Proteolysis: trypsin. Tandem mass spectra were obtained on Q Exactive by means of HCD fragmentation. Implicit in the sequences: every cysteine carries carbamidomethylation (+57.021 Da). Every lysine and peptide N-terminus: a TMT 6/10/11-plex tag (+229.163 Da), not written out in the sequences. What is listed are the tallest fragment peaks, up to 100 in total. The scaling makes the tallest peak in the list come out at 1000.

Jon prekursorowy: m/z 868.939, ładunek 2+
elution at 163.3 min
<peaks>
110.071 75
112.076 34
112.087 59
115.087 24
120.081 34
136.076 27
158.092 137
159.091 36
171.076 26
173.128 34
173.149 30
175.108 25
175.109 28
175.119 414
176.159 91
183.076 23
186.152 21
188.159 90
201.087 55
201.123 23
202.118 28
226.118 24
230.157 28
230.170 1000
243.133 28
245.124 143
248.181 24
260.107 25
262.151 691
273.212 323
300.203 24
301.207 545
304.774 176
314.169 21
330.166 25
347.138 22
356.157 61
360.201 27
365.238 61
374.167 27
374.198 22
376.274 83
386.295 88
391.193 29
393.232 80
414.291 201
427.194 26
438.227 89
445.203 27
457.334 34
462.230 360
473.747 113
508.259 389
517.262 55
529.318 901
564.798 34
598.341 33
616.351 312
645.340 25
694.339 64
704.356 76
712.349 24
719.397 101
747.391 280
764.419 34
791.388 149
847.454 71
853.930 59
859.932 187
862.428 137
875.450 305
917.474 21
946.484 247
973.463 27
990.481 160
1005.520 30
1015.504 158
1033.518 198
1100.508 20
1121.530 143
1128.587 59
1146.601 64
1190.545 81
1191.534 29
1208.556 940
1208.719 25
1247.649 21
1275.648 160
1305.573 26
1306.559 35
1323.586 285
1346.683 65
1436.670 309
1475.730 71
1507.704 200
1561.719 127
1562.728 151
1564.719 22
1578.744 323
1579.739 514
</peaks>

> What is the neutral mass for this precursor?
Applying (m/z − 1.00728) × 2 yields 1735.863 Da.

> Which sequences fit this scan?
ALDSMQASLEAESR
Chance of being right: 0.99
Runners-up: none

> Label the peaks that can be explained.
tag ion at 230.17, y11 at 1208.56, b3 at 529.32, y2 at 262.15, b1 at 301.21, y1 at 175.12, y4 at 462.23, a1 at 273.21, b4 at 616.35, y13 at 1436.67, b6 at 875.45, y12 at 1323.59, b5 at 747.39, b7 at 946.48, b2 at 414.29, b8 at 1033.52, precursor-18^2+ at 859.93, b10 at 1275.65, y9 at 990.48, b8-18 at 1015.50, y7 at 791.39, y2-17 at 245.12, y10 at 1121.53, y8 at 862.43, y1-17 at 158.09, a5 at 719.40, a2 at 386.30, y11-18 at 1190.55, y6 at 704.36, b12 at 1475.73, a6 at 847.45, b11 at 1346.68, b9 at 1146.60, imm. R-17 at 112.09, b9-18 at 1128.59, internal EA at 201.09, y12-17 at 1306.56, internal SL-28 at 173.13, b4-18 at 598.34, a8 at 1005.52, y3 at 391.19, y11-17 at 1191.53, internal LE at 243.13, y4-17 at 445.20, y9-17 at 973.46, y3-17 at 374.17, y12-18 at 1305.57, internal MQ at 260.11, internal SLE at 330.17, internal EA-18 at 183.08, internal SL at 201.12, internal SMQ at 347.14, a10 at 1247.65, internal LEA at 314.17

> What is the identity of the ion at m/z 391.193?
The m/z 391.193 peak is y3, meaning the last 3 residues (ESR), charge 1+.

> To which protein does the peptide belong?
Myosin (A0A023PPQ5), residues 1593 to 1606.

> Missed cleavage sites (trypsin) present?
It has none.

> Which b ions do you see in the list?
b1, b2, b3, b4, b5, b6, b7, b8, b9, b10, b11 and b12.